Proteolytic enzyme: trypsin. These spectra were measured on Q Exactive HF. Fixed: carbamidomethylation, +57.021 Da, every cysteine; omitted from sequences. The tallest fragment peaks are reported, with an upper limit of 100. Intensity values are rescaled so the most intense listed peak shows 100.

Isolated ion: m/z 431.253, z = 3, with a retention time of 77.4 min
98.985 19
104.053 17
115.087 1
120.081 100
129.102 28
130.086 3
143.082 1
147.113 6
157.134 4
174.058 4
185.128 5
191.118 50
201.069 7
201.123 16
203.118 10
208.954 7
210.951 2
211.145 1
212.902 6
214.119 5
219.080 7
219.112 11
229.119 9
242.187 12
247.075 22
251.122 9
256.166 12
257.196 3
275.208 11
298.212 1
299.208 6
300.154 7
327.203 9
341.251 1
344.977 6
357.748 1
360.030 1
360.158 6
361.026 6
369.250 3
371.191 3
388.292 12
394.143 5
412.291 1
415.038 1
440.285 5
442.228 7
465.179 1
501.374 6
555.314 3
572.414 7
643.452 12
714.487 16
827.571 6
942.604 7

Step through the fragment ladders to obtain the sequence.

Precursor record: m/z 431.253 | charge 3+ | neutral mass 1290.737 Da.

The y ions, taken from the C-terminus, build up from water plus a proton (19.018):
y1 147.113: +128.095 = K
y2 275.208: +128.095 = K
y3 388.292: +113.084 = L/I
y4 501.374: +113.082 = L/I
y5 572.414: +71.040 = A
y6 643.452: +71.038 = A
y7 714.487: +71.035 = A
y8 827.571: +113.084 = L/I
y9 942.604: +115.033 = D
MH+ - last y ion: 349.14 = a mass that would fit W + Y

The b series goes from the N-terminus, and its starting value is a proton (1.007):
b2 219.112: +218.105 = a mass that would fit A + F
b4 465.179: +246.067 = a mass that would fit D + M

b 219.112 plus y 942.604 differs from the neutral mass plus two protons by 131.04 = M

What the steps support is <gap 218.105>MDLAAALLKK; they leave the rest open. Mass does not tell L from I, so L stands for either.

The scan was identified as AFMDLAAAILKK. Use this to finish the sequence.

218.105 Da is AF, whose residues add up to 218.106.
The whole peptide comes to 1290.737 Da, against 1290.737 measured.

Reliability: 99%
Matched peaks: 120.08: immonium F, 191.12: a_2, 129.10: y_1-H2O, 247.08: internal-MD, 104.05: immonium M, 201.12: internal-DL-CO, 714.49: y_7, 388.29: y_3, 242.19: internal-LK, 643.45: y_6, 256.17: internal-LAA, 275.21: y_2, 219.11: b_2, 327.20: internal-LAAA, 229.12: internal-DL, 219.08: internal-MD-CO, 942.60: y_9, 572.41: y_5, 300.15: internal-DLA, 827.57: y_8, 501.37: y_4, 360.16: internal-MDL, 147.11: y_1, 185.13: internal-LA, 214.12: internal-AAA, 394.14: internal-FMD, 157.13: internal-LA-CO, 130.09: y_1-NH3, 369.25: internal-AAIL, 371.19: internal-DLAA, 257.20: y_2-H2O, 298.21: internal-AIL, 115.09: internal-AA-CO, 143.08: internal-AA, 357.75: y_7++, 465.18: b_4